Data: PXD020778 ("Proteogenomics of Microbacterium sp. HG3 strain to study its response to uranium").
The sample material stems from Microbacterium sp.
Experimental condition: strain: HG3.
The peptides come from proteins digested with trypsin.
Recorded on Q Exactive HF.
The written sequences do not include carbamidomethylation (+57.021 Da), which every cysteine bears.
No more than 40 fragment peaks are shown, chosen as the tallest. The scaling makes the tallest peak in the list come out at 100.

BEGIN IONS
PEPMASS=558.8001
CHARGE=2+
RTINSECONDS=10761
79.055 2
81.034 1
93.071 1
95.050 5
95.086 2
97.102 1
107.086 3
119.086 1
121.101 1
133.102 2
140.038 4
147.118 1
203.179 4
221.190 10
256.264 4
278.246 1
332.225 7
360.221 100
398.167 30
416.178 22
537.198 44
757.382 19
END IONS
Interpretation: KTPETAEAAAK
Estimated probability: 0.40
Could also be: something else 0.60
Fragment matches:
360.22,y4
757.38,b7